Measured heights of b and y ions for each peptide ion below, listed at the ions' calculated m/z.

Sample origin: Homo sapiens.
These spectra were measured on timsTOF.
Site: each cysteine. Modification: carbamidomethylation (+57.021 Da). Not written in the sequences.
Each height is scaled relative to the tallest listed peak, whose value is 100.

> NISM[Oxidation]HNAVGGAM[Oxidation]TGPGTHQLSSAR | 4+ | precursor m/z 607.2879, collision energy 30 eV
[478.749, 69] y9^2,[499.230, 52] b10^2,[527.275, 54] y10^2,
[533.304, 56] y5,[555.786, 54] y11^2,[606.310, 100] y12^2,
[608.266, 51] b12^2,[679.828, 55] y13^2,[743.857, 72] y15^2,
[772.368, 26] y16^2,[784.341, 50] b7,[798.422, 30] y7,
[821.902, 53] y17^2,[883.391, 31] b18^2,[883.409, 14] b8,
[899.469, 38] y8,[997.452, 33] b10,[1053.544, 65] y10,
[1068.489, 47] b11,[1110.565, 20] y11

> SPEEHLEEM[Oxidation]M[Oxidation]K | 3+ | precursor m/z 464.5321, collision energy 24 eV
[539.731, 94] y8^2,[570.226, 93] y4,[604.252, 100] y9^2,
[623.242, 74] b10^2,[652.779, 97] y10^2,[699.269, 63] y5,
[812.353, 90] y6,[949.412, 32] y7

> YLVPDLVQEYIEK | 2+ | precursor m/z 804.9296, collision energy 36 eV
[277.155, 100] b2,[376.223, 87] b3,[681.345, 84] y5,
[701.387, 88] b6,[800.455, 20] b7,[809.404, 34] y6,
[908.472, 51] y7,[1021.556, 15] y8,[1136.583, 78] y9,
[1233.636, 40] y10,[1332.705, 73] y11,[1333.704, 35] b11

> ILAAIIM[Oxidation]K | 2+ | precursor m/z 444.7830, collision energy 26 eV
[294.148, 30] y2,[369.250, 22] b4,[520.316, 15] y4,
[591.353, 45] y5,[662.391, 100] y6,[775.475, 19] y7

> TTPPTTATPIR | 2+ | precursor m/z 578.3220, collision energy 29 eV
[288.203, 50] y2,[486.303, 21] y4,[557.341, 39] y5,
[658.388, 40] y6,[759.436, 44] y7,[856.489, 33] y8,
[953.541, 100] y9

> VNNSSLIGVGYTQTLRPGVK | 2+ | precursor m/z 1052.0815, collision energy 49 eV
[400.255, 39] y4,[415.194, 43] b4,[502.226, 34] b5,
[556.357, 39] y5,[615.310, 41] b6,[669.441, 46] y6,
[728.394, 29] b7,[770.488, 36] y7,[884.484, 40] b9,
[898.547, 29] y8,[941.505, 13] b10,[1219.679, 100] y11,
[1318.748, 56] y12,[1375.769, 39] y13,[1434.722, 26] b14,
[1488.853, 8] y14,[1601.937, 15] y15